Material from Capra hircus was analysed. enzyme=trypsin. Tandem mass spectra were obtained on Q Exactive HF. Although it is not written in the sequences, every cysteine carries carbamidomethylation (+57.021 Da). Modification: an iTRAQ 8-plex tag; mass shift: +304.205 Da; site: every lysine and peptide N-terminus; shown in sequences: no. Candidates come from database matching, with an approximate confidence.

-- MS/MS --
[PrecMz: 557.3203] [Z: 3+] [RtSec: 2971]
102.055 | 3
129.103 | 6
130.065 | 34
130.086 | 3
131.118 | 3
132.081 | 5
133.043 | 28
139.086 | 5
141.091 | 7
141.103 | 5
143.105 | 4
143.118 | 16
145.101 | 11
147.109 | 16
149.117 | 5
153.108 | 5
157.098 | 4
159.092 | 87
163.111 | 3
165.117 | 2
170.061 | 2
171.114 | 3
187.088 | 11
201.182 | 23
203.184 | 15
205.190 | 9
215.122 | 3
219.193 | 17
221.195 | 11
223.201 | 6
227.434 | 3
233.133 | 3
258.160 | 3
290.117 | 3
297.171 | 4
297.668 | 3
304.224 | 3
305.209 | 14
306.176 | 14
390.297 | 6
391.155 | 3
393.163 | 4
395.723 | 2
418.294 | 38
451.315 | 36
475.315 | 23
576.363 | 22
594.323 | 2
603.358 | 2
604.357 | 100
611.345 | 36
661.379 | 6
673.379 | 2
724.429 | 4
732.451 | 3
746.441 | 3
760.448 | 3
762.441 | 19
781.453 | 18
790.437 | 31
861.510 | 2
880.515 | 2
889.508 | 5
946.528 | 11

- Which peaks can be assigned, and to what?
  immonium E = 102.055, int(VG-CO) = 129.103, immonium C(cam) = 133.043, int(VG) = 157.098, immonium W = 159.092, intact tag = 305.209, y2 2+ = 306.176, a1 = 390.297, b1 = 418.294, y1 = 451.315, b2 = 475.315, a3 = 576.363, y2-NH3 = 594.323, b3 = 604.357, y2 = 611.345, y3 = 724.429, a4 = 762.441, y4 = 781.453, b4 = 790.437, a5 = 861.510, y5 = 880.515, b5 = 889.508, b6 = 946.528

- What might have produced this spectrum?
    LGEWVGLCK, confident, 99%

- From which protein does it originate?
  40S ribosomal protein S12 (A0A8C2R3K7), residues 190 to 198; number of other genes with the same peptide: 6.